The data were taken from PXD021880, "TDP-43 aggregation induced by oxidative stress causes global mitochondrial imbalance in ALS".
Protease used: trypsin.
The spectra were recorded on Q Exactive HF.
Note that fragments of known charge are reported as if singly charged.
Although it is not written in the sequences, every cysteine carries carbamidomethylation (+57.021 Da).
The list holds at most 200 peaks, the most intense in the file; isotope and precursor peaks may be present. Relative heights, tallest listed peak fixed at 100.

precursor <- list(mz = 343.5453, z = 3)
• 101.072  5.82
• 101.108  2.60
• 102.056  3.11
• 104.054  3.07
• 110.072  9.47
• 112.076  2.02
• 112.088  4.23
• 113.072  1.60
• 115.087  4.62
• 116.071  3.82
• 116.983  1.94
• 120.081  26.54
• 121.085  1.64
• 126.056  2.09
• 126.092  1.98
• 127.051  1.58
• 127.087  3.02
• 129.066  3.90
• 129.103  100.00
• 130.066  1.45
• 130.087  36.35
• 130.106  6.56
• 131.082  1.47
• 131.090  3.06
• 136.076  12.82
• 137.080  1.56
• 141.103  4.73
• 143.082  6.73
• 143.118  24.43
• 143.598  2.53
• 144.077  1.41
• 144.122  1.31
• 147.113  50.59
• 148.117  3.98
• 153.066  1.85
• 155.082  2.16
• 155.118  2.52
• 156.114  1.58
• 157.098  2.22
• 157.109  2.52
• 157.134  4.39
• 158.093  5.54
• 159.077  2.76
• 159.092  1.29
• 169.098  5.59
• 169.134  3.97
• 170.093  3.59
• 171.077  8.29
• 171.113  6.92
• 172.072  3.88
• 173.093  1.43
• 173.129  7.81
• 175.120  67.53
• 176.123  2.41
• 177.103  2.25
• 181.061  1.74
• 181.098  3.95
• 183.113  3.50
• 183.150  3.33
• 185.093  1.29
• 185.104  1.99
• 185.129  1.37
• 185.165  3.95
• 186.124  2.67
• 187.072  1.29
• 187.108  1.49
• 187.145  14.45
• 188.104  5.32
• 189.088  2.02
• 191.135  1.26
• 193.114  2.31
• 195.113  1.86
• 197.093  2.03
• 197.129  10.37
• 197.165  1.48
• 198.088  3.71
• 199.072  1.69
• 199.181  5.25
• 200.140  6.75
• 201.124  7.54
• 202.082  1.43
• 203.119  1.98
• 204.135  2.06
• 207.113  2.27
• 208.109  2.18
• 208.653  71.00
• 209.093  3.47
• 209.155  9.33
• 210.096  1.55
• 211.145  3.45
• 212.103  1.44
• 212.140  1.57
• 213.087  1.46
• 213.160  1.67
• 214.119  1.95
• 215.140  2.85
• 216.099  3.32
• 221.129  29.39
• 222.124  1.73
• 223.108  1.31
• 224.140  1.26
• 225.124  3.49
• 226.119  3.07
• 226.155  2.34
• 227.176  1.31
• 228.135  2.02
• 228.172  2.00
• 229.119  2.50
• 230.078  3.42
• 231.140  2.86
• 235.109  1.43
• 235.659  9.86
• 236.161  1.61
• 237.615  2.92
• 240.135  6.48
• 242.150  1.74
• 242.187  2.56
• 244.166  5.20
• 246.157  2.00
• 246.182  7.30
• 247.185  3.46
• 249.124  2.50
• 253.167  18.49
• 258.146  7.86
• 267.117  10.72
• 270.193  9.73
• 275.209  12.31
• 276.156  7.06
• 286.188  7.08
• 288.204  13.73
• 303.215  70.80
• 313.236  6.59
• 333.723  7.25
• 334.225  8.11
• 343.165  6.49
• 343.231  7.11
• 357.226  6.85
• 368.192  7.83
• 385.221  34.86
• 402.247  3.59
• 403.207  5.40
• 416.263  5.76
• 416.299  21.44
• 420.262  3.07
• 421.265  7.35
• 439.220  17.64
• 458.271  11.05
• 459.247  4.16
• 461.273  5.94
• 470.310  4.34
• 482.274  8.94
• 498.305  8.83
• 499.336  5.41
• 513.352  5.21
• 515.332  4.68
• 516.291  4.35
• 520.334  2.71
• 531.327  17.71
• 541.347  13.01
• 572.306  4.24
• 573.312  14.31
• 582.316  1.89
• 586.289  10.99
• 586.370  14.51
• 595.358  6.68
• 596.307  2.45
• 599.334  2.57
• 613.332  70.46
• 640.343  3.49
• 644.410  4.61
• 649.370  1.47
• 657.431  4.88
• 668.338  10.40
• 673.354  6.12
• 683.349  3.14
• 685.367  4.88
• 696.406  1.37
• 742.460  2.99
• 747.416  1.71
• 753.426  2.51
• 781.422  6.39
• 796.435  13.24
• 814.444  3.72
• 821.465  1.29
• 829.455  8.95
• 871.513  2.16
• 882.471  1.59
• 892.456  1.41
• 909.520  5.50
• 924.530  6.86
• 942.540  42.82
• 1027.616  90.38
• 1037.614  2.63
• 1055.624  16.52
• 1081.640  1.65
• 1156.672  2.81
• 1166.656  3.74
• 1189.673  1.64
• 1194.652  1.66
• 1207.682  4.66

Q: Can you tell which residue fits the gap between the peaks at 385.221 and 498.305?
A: The gap amounts to 113.084; the matching residue is leucine or isoleucine (L/I) at residue mass 113.084.

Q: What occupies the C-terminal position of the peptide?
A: Arginine, symbol R.

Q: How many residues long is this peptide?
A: 8 residues long.

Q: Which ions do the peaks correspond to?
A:
| m/z | ion |
|---|---|
| 175.120 | y1 |
| 303.215 | y2 |
| 416.299 | y3 |
| 208.653 | y3++ |
| 531.327 | y4 |
| 644.410 | y5 |
| 458.271 | y7++ |
| 270.193 | b2 |
| 385.221 | b3 |
| 193.114 | b3++ |
| 498.305 | b4 |
| 613.332 | b5 |
| 157.109 | y1-H2O |
| 158.093 | y1-NH3 |
| 286.188 | y2-NH3 |
| 143.598 | y2-NH3++ |
| 200.140 | y3-NH3++ |
| 253.167 | b2-NH3 |
| 127.087 | b2-NH3++ |
| 368.192 | b3-NH3 |
| 596.307 | b5-NH3 |
| 357.226 | a3 |
| 470.310 | a4 |
| 101.108 | K immonium |
| 112.088 | R-NH3 immonium |
| 176.123 | y1 M+1 |
| 209.155 | y3++ M+1 |

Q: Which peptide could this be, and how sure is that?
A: {"IRDIDLKR": "99%"}

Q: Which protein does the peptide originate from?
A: Serine/arginine-rich splicing factor 5 (Srsf5, O35326), residues 30 to 37.

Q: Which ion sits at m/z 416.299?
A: The identity of the m/z 416.299 peak is y3: the last 3 residues (LKR), charge 1+.